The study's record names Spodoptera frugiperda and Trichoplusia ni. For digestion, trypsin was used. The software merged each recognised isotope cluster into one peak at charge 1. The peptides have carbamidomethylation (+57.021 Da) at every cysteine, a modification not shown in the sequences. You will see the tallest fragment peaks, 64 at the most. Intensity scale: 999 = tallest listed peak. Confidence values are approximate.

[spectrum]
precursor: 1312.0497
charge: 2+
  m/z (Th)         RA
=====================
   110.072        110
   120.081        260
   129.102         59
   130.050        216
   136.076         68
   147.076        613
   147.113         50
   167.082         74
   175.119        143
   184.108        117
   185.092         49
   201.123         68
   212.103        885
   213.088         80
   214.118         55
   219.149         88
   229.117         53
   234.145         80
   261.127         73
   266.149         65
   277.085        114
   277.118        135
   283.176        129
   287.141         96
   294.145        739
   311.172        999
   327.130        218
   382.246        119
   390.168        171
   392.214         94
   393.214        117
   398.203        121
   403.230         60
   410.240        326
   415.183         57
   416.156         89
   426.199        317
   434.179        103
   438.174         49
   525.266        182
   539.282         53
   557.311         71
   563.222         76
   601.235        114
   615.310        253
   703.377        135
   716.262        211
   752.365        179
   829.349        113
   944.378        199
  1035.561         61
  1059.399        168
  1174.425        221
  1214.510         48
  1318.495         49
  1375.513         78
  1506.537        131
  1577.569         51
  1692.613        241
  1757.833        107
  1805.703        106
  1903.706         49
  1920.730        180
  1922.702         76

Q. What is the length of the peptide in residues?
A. 24 residues long.

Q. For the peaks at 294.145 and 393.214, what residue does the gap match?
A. The distance between the peaks is 99.069, which fits the residue mass of valine (V), 99.068.

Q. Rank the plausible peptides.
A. YDHGQDLDDDGSGMADIDPNVVFQ
Probability: 99%

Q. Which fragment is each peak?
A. 110.07 immonium H | 120.08 immonium F | 130.05 y1-NH3 | 136.08 immonium Y | 147.08 y1 | 184.11 PN-CO internal | 185.09 DP-CO internal | 201.12 DL-CO internal | 212.10 PN internal | 213.09 DP internal | 214.12 NV internal | 229.12 DL internal | 277.12 y2-NH3 | 294.15 y2 | 311.17 PNV internal | 327.13 DPN internal | 393.21 y3 | 410.24 PNVV internal | 415.18 ADID internal | 416.16 b3 | 426.20 DPNV internal | 438.17 DHGQ internal | 557.31 PNVVF internal | 601.24 b5 | 703.38 y6 | 716.26 b6 | 829.35 b7 | 944.38 b8 | 1059.40 b9 | 1174.43 b10 | 1318.50 b12 | 1375.51 b13 | 1506.54 b14 | 1577.57 b15 | 1692.61 b16 | 1805.70 b17 | 1903.71 b18-NH3 | 1920.73 b18

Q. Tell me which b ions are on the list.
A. b3, b5, b6, b7, b8, b9, b10, b12, b13, b14, b15, b16, b17 and b18.